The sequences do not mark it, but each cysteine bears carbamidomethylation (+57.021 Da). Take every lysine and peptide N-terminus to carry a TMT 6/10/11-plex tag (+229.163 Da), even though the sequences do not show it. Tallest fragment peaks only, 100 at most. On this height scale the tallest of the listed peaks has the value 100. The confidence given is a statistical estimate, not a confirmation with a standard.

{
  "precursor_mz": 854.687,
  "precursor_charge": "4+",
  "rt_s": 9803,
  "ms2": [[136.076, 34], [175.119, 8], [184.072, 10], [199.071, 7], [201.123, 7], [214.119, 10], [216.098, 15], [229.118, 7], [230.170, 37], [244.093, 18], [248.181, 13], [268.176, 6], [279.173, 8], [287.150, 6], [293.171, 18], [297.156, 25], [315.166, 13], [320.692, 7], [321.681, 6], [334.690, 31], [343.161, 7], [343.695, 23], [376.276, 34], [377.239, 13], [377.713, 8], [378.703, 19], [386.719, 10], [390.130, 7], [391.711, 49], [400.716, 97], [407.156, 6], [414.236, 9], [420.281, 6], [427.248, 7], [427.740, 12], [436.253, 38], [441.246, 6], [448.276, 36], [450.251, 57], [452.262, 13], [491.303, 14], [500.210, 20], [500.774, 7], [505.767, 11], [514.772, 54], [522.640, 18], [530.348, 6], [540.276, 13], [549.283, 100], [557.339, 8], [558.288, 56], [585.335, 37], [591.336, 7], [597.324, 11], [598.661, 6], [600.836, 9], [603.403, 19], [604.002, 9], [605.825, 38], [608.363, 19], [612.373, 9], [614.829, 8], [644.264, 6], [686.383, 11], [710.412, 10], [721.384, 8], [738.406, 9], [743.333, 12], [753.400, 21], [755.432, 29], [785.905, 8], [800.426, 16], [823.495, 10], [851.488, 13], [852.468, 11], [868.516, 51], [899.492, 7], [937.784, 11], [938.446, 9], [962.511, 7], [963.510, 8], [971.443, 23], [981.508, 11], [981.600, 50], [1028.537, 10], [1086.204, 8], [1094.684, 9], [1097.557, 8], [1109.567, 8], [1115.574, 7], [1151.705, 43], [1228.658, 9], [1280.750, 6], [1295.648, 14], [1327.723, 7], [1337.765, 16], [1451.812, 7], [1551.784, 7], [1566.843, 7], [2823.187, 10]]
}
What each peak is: [(377.239, "b1"), (448.276, "b2"), (585.335, "b3"), (293.171, "b3^2"), (686.383, "b4"), (343.695, "b4^2"), (800.426, "b5"), (400.716, "b5^2"), (899.492, "b6"), (450.251, "b6^2"), (1028.537, "b7"), (514.772, "b7^2"), (1115.574, "b8"), (558.288, "b8^2"), (1228.658, "b9"), (614.829, "b9^2"), (1327.723, "b10"), (721.384, "b11^2"), (785.905, "b12^2"), (591.336, "y5-H2O"), (738.406, "y6-H2O"), (851.488, "y7-H2O"), (852.468, "y7-NH3"), (334.690, "b4-H2O^2"), (391.711, "b5-H2O^2"), (441.246, "b6-H2O^2"), (505.767, "b7-H2O^2"), (1097.557, "b8-H2O"), (549.283, "b8-H2O^2"), (605.825, "b9-H2O^2"), (420.281, "a2"), (557.339, "a3"), (201.123, "internal-SL"), (214.119, "internal-NV"), (216.098, "internal-TN"), (229.118, "internal-VE"), (244.093, "internal-NE"), (297.156, "internal-TNV-H2O"), (315.166, "internal-TNV"), (343.161, "internal-NVE"), (407.156, "internal-NEY"), (414.236, "internal-SLVN"), (530.348, "internal-ILFR"), (136.076, "imm Y"), (230.170, "cleaved tag")]
Interpretation: FAHTNVESLVNEYDDNGEGIILFRPSHL - good
Modifications: only the fixed ones; Molecular formula: C150[13C]4H232N39[15N]O48; Monoisotopic mass: 3414.7047 Da; Cleavages seen: 12 of 27; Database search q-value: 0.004; Protein: Protein disulfide-isomerase A3 (PDIA3, P30101); Residues: 184-211; Measured neutral mass: 3414.719 Da; Termini: one end was not made by the enzyme; Order taken from the database: Y13-L28

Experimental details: Sample: Homo sapiens. Recorded for this sample: material: lung tissue; clinical group: never-smoker lung adenocarcinoma without EGFR or ALK alteration; extract: tryptic peptides, high-pH reversed-phase fraction, global proteome; fraction: 23. Protease for the digest: trypsin. Acquisition details: instrument Q Exactive, fragmentation HCD.